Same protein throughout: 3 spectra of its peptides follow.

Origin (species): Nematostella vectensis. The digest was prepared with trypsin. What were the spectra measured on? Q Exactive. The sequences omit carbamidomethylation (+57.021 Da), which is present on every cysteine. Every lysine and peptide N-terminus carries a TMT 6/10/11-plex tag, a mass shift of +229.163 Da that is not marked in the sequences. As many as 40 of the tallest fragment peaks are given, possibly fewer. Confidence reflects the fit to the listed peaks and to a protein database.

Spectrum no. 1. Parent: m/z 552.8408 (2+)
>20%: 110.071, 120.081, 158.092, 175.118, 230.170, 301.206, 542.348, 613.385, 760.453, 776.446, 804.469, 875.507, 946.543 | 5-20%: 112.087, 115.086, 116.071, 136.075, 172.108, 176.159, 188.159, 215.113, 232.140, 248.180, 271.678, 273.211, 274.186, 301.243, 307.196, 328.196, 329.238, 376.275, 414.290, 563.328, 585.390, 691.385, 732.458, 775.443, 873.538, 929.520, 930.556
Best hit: ALQAFIGR
Estimated probability: 99%
Other contenders: none found
Matched peaks:
ion	m/z
immonium R-NH3	112.087
immonium F	120.081
y1-NH3	158.092
y1	175.118
y2-NH3	215.113
whole tag	230.170
y2	232.140
a1	273.211
b1	301.206
y3-NH3	328.196
b2	414.290
b3	542.348
y5	563.328
a4	585.390
b4	613.385
y6	691.385
a5	732.458
b5	760.453
y7	804.469
b6	873.538
b7	930.556

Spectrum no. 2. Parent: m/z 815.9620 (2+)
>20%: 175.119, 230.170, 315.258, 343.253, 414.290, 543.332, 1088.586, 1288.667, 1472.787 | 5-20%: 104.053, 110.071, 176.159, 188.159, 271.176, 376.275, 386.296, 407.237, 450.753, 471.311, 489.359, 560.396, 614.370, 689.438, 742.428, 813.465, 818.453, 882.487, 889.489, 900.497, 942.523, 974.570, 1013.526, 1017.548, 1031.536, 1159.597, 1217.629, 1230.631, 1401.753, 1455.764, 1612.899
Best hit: LAEAQASMQALLR
Estimated probability: 99%
Other contenders: none found
Matched peaks:
ion	m/z
immonium M	104.053
y1	175.119
whole tag	230.170
y2-NH3	271.176
a1	315.258
b1	343.253
a2	386.296
b2	414.290
b3	543.332
b4	614.370
b5	742.428
b6	813.465
y7	818.453
b7-H2O	882.487
y8	889.489
b7	900.497
b8-H2O	1013.526
y9	1017.548
b8	1031.536
y10	1088.586
b9	1159.597
y11	1217.629
b10	1230.631
y12	1288.667

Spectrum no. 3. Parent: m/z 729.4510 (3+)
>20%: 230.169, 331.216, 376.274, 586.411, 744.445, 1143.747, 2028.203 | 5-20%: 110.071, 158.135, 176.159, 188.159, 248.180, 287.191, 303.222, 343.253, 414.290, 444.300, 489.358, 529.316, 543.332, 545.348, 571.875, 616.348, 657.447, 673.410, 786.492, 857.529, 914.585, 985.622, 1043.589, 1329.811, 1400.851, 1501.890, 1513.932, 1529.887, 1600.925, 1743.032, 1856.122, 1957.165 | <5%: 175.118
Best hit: TLTQAIADKEAPLK
Estimated probability: 99%
Other contenders: none found
Matched peaks:
ion	m/z
whole tag	230.169
a1	303.222
b1	331.216
y1	376.274
b2	444.300
y2	489.358
b3	545.348
y3	586.411
y4	657.447
b4	673.410
b5	744.445
y5	786.492
b6	857.529
b8	1043.589
y6	1143.747
y8	1329.811
b9	1400.851
a10	1501.890
y10	1513.932
b10	1529.887
b11	1600.925
y12	1743.032
y13	1856.122

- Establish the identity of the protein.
  Tektin (NEMVEDRAFT_v1g229523, A7S6M2).

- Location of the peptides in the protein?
  ALQAFIGR (70-77), TLTQAIADKEAPLK (278-291), LAEAQASMQALLR (335-347).

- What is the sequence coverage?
  35 of 382 residues, which is 9%.